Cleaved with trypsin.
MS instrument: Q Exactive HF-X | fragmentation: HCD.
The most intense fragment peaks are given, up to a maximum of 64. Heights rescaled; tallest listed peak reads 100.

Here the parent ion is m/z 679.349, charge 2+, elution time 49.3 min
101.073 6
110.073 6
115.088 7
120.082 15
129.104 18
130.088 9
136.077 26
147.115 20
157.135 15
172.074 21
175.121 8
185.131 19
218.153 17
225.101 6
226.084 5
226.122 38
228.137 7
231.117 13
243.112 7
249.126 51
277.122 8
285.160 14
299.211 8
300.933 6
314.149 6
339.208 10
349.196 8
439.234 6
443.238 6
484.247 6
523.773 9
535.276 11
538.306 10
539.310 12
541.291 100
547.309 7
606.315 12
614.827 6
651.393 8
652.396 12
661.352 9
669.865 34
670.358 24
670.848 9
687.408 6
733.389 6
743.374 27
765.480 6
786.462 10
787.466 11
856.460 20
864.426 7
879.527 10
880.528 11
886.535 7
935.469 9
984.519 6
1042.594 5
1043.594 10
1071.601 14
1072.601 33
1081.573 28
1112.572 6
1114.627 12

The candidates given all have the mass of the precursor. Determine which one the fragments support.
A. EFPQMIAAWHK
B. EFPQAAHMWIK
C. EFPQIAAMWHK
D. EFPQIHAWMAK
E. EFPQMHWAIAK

D. Tally of matched b and y ions: 7 for A, 7 for B, 8 for C, 12 for D and 8 for E.

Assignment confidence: 99%
Interpreted peaks:
147.12  y1
218.15  y2
349.20  y3
535.28  y4
606.32  y5
743.37  y6
856.46  y7
984.52  y8
1081.57  y9
541.29  y9^2
614.83  y10^2
277.12  b2
129.10  y1-18
130.09  y1-17
484.25  y8-17^2
249.13  a2
339.21  int PQI
547.31  int PQIHA
733.39  int PQIHAW
101.07  imm Q
110.07  imm H
120.08  imm F
Likely also present: QNAYNLIVTYR [z=2] - y1 175.12, b2 243.11, b3 314.15, y3 439.23, y4 538.31, y5 651.39